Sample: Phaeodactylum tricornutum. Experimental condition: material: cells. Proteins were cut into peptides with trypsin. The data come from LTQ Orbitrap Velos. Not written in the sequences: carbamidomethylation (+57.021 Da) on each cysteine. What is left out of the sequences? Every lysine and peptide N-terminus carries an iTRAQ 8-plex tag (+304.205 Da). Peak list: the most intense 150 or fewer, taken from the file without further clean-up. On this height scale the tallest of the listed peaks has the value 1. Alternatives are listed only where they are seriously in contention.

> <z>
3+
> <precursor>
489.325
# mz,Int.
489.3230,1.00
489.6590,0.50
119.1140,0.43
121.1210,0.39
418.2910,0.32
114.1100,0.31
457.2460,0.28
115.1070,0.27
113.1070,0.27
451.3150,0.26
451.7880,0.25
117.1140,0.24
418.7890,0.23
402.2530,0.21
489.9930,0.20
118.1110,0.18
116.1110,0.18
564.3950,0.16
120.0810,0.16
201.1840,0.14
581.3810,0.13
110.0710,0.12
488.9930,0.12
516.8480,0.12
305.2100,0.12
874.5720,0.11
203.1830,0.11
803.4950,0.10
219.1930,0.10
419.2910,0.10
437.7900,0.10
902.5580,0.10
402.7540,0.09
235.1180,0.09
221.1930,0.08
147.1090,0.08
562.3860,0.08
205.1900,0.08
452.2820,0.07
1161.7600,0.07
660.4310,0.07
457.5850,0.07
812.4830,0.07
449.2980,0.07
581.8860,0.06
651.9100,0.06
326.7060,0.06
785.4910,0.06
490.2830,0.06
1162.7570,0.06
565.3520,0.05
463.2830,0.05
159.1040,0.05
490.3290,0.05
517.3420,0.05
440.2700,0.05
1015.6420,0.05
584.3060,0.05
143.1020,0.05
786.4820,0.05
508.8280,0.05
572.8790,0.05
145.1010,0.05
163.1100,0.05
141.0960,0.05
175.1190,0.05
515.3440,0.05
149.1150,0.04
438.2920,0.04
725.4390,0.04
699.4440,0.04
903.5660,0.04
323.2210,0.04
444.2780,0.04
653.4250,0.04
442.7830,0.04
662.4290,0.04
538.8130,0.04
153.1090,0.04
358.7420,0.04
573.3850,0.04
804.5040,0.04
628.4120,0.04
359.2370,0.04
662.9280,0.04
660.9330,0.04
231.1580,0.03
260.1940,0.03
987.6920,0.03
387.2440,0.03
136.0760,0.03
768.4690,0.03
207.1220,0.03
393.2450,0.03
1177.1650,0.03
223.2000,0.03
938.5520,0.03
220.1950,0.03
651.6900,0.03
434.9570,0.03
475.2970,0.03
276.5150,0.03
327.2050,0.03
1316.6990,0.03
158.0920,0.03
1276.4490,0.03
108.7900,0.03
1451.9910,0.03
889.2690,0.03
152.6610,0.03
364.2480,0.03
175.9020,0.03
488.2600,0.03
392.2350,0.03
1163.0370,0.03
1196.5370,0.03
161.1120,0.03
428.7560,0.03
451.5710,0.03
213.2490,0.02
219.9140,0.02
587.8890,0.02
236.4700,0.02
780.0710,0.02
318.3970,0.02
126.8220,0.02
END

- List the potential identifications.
  RLAASVLK, 99%

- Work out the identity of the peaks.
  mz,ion
451.32,y1
564.40,y2
231.16,b1(2+)
323.22,b3(2+)
358.74,b4(2+)
803.50,b5
402.25,b5(2+)
902.56,b6
451.79,b6(2+)
1015.64,b7
874.57,y6-18
437.79,y6-18(2+)
628.41,b3-17
699.44,b4-17
785.49,b5-18
786.48,b5-17
393.25,b5-18(2+)
442.78,b6-18(2+)
489.32,p(3+)
305.21,cleaved tag
113.11,reporter ion
114.11,reporter ion
115.11,reporter ion
116.11,reporter ion
117.11,reporter ion
118.11,reporter ion
119.11,reporter ion
121.12,reporter ion
402.75,b5(2+) 13C
438.29,y6-18(2+) 13C
489.66,p(3+) 13C
489.99,p(3+) 13C2
490.33,p(3+) 13C3
804.50,b5 13C
903.57,b6 13C

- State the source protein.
  Ribosomal protein L19 (PHATRDRAFT_30262, B7GAA5), residues 10 to 17.

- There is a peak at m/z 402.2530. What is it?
  The peak at m/z 402.2530 is b5(2+): the first 5 residues (RLAAS), charge 2+.

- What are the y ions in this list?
  y1 and y2.